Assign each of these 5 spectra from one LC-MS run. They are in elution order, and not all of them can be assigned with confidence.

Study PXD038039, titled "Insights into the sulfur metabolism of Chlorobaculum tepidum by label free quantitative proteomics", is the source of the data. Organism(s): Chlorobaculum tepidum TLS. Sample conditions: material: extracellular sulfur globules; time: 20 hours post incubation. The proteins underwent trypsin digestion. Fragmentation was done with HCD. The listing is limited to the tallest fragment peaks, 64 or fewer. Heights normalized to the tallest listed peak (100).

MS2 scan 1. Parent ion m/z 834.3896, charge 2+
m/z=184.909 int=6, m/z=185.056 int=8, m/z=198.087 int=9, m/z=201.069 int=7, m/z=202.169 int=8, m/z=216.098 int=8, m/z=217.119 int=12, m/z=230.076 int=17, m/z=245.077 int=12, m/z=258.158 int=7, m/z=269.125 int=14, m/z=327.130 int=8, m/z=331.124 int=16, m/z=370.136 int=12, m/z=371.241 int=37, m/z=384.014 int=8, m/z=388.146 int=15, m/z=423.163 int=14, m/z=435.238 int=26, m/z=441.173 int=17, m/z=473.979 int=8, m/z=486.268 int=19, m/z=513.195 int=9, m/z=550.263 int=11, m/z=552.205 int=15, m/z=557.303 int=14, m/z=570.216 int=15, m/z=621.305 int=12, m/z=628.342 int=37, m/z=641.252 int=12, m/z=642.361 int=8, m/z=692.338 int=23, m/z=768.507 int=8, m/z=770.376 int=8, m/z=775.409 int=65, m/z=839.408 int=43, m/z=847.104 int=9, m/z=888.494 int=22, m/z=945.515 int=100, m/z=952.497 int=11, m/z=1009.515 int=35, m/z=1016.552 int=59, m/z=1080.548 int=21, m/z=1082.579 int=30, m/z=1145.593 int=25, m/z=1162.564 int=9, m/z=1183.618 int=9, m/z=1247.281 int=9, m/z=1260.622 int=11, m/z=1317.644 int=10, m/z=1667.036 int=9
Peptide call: AGTGGDEAGLFAADLM[Oxidation]R
Confidence: near certain, 99%
Interpreted peaks:
m/z=184.909 int=6 assignment=n/a, m/z=185.056 int=8 assignment=n/a, m/z=198.087 int=9 assignment=GTG-H2O internal, m/z=201.069 int=7 assignment=n/a, m/z=202.169 int=8 assignment=n/a, m/z=216.098 int=8 assignment=GTG internal, m/z=217.119 int=12 assignment=n/a, m/z=230.076 int=17 assignment=GGD internal, m/z=245.077 int=12 assignment=n/a, m/z=258.158 int=7 assignment=y2-CH4SO, m/z=269.125 int=14 assignment=b4-H2O, m/z=327.130 int=8 assignment=n/a, m/z=331.124 int=16 assignment=TGGD internal, m/z=370.136 int=12 assignment=n/a, m/z=371.241 int=37 assignment=y3-CH4SO, m/z=384.014 int=8 assignment=n/a, m/z=388.146 int=15 assignment=n/a, m/z=423.163 int=14 assignment=n/a, m/z=435.238 int=26 assignment=y3, m/z=441.173 int=17 assignment=b6-H2O, m/z=473.979 int=8 assignment=n/a, m/z=486.268 int=19 assignment=y4-CH4SO, m/z=513.195 int=9 assignment=n/a, m/z=550.263 int=11 assignment=y4, m/z=552.205 int=15 assignment=n/a, m/z=557.303 int=14 assignment=y5-CH4SO, m/z=570.216 int=15 assignment=b7-H2O, m/z=621.305 int=12 assignment=y5, m/z=628.342 int=37 assignment=y6-CH4SO, m/z=641.252 int=12 assignment=b8-H2O, m/z=642.361 int=8 assignment=n/a, m/z=692.338 int=23 assignment=y6, m/z=768.507 int=8 assignment=n/a, m/z=770.376 int=8 assignment=n/a, m/z=775.409 int=65 assignment=y7-CH4SO, m/z=839.408 int=43 assignment=y7, m/z=847.104 int=9 assignment=n/a, m/z=888.494 int=22 assignment=y8-CH4SO, m/z=945.515 int=100 assignment=y9-CH4SO, m/z=952.497 int=11 assignment=y8, m/z=1009.515 int=35 assignment=y9, m/z=1016.552 int=59 assignment=y10-CH4SO, m/z=1080.548 int=21 assignment=y10, m/z=1082.579 int=30 assignment=n/a, m/z=1145.593 int=25 assignment=y11-CH4SO, m/z=1162.564 int=9 assignment=n/a, m/z=1183.618 int=9 assignment=n/a, m/z=1247.281 int=9 assignment=n/a, m/z=1260.622 int=11 assignment=y12-CH4SO, m/z=1317.644 int=10 assignment=y13-CH4SO, m/z=1667.036 int=9 assignment=n/a

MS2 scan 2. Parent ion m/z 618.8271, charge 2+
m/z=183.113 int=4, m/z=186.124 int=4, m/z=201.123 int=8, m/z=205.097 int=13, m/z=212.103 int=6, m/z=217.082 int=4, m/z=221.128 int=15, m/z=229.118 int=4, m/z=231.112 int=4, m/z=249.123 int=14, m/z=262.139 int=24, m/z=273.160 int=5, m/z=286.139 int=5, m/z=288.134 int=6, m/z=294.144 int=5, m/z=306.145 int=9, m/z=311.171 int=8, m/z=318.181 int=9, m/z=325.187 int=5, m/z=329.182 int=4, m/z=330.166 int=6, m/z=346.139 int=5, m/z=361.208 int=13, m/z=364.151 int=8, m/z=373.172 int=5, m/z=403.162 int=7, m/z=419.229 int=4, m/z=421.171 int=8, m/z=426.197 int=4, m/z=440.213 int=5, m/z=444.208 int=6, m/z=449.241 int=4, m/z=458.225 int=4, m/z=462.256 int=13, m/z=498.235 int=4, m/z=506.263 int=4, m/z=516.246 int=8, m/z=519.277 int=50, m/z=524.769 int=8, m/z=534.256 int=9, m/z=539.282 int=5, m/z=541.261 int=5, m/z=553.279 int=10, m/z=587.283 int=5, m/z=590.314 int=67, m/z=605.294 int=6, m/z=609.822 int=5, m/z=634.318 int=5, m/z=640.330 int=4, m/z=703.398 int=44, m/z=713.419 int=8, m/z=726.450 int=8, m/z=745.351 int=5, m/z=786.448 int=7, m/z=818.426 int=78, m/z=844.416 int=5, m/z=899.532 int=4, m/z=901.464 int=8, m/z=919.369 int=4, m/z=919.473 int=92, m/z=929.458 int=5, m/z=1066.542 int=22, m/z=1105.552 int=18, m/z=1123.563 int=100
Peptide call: IGFTDIAGTVDK
Confidence: near certain, 99%
Interpreted peaks:
m/z=183.113 int=4 assignment=TV-H2O internal, m/z=186.124 int=4 assignment=n/a, m/z=201.123 int=8 assignment=TV internal, m/z=205.097 int=13 assignment=GF internal, m/z=212.103 int=6 assignment=n/a, m/z=217.082 int=4 assignment=TD internal, m/z=221.128 int=15 assignment=FT-CO internal, m/z=229.118 int=4 assignment=DI internal, m/z=231.112 int=4 assignment=FT-H2O internal, m/z=249.123 int=14 assignment=FT internal, m/z=262.139 int=24 assignment=y2, m/z=273.160 int=5 assignment=n/a, m/z=286.139 int=5 assignment=n/a, m/z=288.134 int=6 assignment=GFT-H2O internal, m/z=294.144 int=5 assignment=n/a, m/z=306.145 int=9 assignment=GFT internal, m/z=311.171 int=8 assignment=n/a, m/z=318.181 int=9 assignment=b3, m/z=325.187 int=5 assignment=n/a, m/z=329.182 int=4 assignment=AGTV internal, m/z=330.166 int=6 assignment=TDI internal, m/z=346.139 int=5 assignment=FTD-H2O internal, m/z=361.208 int=13 assignment=y3, m/z=364.151 int=8 assignment=FTD internal, m/z=373.172 int=5 assignment=GTVD internal, m/z=403.162 int=7 assignment=n/a, m/z=419.229 int=4 assignment=b4, m/z=421.171 int=8 assignment=GFTD internal, m/z=426.197 int=4 assignment=n/a, m/z=440.213 int=5 assignment=n/a, m/z=444.208 int=6 assignment=n/a, m/z=449.241 int=4 assignment=n/a, m/z=458.225 int=4 assignment=n/a, m/z=462.256 int=13 assignment=y4, m/z=498.235 int=4 assignment=n/a, m/z=506.263 int=4 assignment=a5, m/z=516.246 int=8 assignment=b5-H2O, m/z=519.277 int=50 assignment=y5, m/z=524.769 int=8 assignment=y10-H2O++, m/z=534.256 int=9 assignment=b5, m/z=539.282 int=5 assignment=n/a, m/z=541.261 int=5 assignment=n/a, m/z=553.279 int=10 assignment=y11-H2O++, m/z=587.283 int=5 assignment=n/a, m/z=590.314 int=67 assignment=y6, m/z=605.294 int=6 assignment=n/a, m/z=609.822 int=5 assignment=precursor-H2O++, m/z=634.318 int=5 assignment=n/a, m/z=640.330 int=4 assignment=n/a, m/z=703.398 int=44 assignment=y7, m/z=713.419 int=8 assignment=n/a, m/z=726.450 int=8 assignment=n/a, m/z=745.351 int=5 assignment=n/a, m/z=786.448 int=7 assignment=n/a, m/z=818.426 int=78 assignment=y8, m/z=844.416 int=5 assignment=n/a, m/z=899.532 int=4 assignment=n/a, m/z=901.464 int=8 assignment=y9-H2O, m/z=919.369 int=4 assignment=n/a, m/z=919.473 int=92 assignment=y9, m/z=929.458 int=5 assignment=n/a, m/z=1066.542 int=22 assignment=y10, m/z=1105.552 int=18 assignment=y11-H2O, m/z=1123.563 int=100 assignment=y11

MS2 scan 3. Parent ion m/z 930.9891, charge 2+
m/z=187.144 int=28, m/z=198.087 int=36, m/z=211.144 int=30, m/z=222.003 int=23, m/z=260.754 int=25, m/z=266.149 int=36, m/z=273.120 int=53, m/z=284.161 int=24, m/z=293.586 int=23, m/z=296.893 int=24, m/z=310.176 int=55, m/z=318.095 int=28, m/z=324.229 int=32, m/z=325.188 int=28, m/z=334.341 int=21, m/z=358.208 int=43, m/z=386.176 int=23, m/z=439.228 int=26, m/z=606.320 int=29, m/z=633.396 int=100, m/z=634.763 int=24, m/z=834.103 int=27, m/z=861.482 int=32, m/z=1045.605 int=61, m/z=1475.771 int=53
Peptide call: GSAGISDDILANNPLIYK
Confidence: very likely, 90%
Interpreted peaks:
m/z=187.144 int=28 assignment=n/a, m/z=198.087 int=36 assignment=b3-H2O, m/z=211.144 int=30 assignment=PL internal, m/z=222.003 int=23 assignment=n/a, m/z=260.754 int=25 assignment=n/a, m/z=266.149 int=36 assignment=n/a, m/z=273.120 int=53 assignment=b4, m/z=284.161 int=24 assignment=n/a, m/z=293.586 int=23 assignment=n/a, m/z=296.893 int=24 assignment=n/a, m/z=310.176 int=55 assignment=y2, m/z=318.095 int=28 assignment=SDD internal, m/z=324.229 int=32 assignment=PLI internal, m/z=325.188 int=28 assignment=NPL internal, m/z=334.341 int=21 assignment=n/a, m/z=358.208 int=43 assignment=n/a, m/z=386.176 int=23 assignment=n/a, m/z=439.228 int=26 assignment=NNPL internal, m/z=606.320 int=29 assignment=n/a, m/z=633.396 int=100 assignment=y5, m/z=634.763 int=24 assignment=n/a, m/z=834.103 int=27 assignment=n/a, m/z=861.482 int=32 assignment=y7, m/z=1045.605 int=61 assignment=y9, m/z=1475.771 int=53 assignment=y13

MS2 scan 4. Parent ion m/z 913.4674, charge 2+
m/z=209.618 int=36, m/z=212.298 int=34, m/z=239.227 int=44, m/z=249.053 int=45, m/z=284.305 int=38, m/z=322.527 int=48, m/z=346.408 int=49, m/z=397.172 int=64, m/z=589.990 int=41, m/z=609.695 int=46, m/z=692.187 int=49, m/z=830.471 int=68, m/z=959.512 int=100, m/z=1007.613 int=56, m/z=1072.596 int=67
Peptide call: [Gln->pyro-Glu]-QLGDANTAIEAGLVSVER
Confidence: toss-up, 60%
Other candidates: something else [toss-up, 40%]
Interpreted peaks:
m/z=209.618 int=36 assignment=n/a, m/z=212.298 int=34 assignment=n/a, m/z=239.227 int=44 assignment=n/a, m/z=249.053 int=45 assignment=n/a, m/z=284.305 int=38 assignment=n/a, m/z=322.527 int=48 assignment=n/a, m/z=346.408 int=49 assignment=n/a, m/z=397.172 int=64 assignment=b4, m/z=589.990 int=41 assignment=n/a, m/z=609.695 int=46 assignment=n/a, m/z=692.187 int=49 assignment=n/a, m/z=830.471 int=68 assignment=y8, m/z=959.512 int=100 assignment=y9, m/z=1007.613 int=56 assignment=n/a, m/z=1072.596 int=67 assignment=y10

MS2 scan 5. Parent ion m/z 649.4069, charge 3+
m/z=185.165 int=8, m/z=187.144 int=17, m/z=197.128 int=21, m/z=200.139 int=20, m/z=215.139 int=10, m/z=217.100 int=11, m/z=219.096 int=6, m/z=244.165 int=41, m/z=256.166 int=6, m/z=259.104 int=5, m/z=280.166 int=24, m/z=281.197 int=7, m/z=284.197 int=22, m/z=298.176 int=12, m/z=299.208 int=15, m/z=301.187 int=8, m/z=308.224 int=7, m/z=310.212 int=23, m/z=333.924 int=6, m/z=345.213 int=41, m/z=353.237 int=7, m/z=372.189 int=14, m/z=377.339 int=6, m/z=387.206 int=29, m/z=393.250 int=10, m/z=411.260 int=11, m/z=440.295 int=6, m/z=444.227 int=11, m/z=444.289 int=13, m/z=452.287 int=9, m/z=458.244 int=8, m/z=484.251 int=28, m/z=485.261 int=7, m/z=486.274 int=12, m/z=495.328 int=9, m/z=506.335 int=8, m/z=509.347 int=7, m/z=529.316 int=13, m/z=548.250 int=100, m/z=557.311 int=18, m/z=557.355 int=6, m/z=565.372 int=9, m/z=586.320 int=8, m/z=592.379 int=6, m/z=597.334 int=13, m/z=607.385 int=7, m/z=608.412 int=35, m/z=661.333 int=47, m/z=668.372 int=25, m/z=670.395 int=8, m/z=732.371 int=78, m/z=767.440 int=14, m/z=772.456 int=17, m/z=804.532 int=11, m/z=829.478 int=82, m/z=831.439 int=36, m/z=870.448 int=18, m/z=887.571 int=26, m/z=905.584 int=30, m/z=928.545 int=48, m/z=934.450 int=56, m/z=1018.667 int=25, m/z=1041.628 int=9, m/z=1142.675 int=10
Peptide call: AKVPVLPVTIVGSNLITPK
Confidence: near certain, 99%
Interpreted peaks:
m/z=185.165 int=8 assignment=n/a, m/z=187.144 int=17 assignment=n/a, m/z=197.128 int=21 assignment=n/a, m/z=200.139 int=20 assignment=b2, m/z=215.139 int=10 assignment=n/a, m/z=217.100 int=11 assignment=n/a, m/z=219.096 int=6 assignment=n/a, m/z=244.165 int=41 assignment=y2, m/z=256.166 int=6 assignment=n/a, m/z=259.104 int=5 assignment=GSN internal, m/z=280.166 int=24 assignment=PVT-H2O internal, m/z=281.197 int=7 assignment=b3-H2O, m/z=284.197 int=22 assignment=n/a, m/z=298.176 int=12 assignment=PVT internal, m/z=299.208 int=15 assignment=b3, m/z=301.187 int=8 assignment=n/a, m/z=308.224 int=7 assignment=n/a, m/z=310.212 int=23 assignment=PVL internal, m/z=333.924 int=6 assignment=n/a, m/z=345.213 int=41 assignment=y3, m/z=353.237 int=7 assignment=b7++, m/z=372.189 int=14 assignment=GSNL internal, m/z=377.339 int=6 assignment=n/a, m/z=387.206 int=29 assignment=n/a, m/z=393.250 int=10 assignment=n/a, m/z=411.260 int=11 assignment=LPVT internal, m/z=440.295 int=6 assignment=n/a, m/z=444.227 int=11 assignment=n/a, m/z=444.289 int=13 assignment=b9-H2O++, m/z=452.287 int=9 assignment=n/a, m/z=458.244 int=8 assignment=n/a, m/z=484.251 int=28 assignment=n/a, m/z=485.261 int=7 assignment=n/a, m/z=486.274 int=12 assignment=n/a, m/z=495.328 int=9 assignment=b5, m/z=506.335 int=8 assignment=PVLPV internal, m/z=509.347 int=7 assignment=n/a, m/z=529.316 int=13 assignment=n/a, m/z=548.250 int=100 assignment=n/a, m/z=557.311 int=18 assignment=n/a, m/z=557.355 int=6 assignment=n/a, m/z=565.372 int=9 assignment=n/a, m/z=586.320 int=8 assignment=n/a, m/z=592.379 int=6 assignment=n/a, m/z=597.334 int=13 assignment=n/a, m/z=607.385 int=7 assignment=PVLPVT internal, m/z=608.412 int=35 assignment=b6, m/z=661.333 int=47 assignment=n/a, m/z=668.372 int=25 assignment=n/a, m/z=670.395 int=8 assignment=n/a, m/z=732.371 int=78 assignment=n/a, m/z=767.440 int=14 assignment=n/a, m/z=772.456 int=17 assignment=y7, m/z=804.532 int=11 assignment=b8, m/z=829.478 int=82 assignment=y8, m/z=831.439 int=36 assignment=n/a, m/z=870.448 int=18 assignment=n/a, m/z=887.571 int=26 assignment=b9-H2O, m/z=905.584 int=30 assignment=b9, m/z=928.545 int=48 assignment=y9, m/z=934.450 int=56 assignment=n/a, m/z=1018.667 int=25 assignment=b10, m/z=1041.628 int=9 assignment=y10, m/z=1142.675 int=10 assignment=y11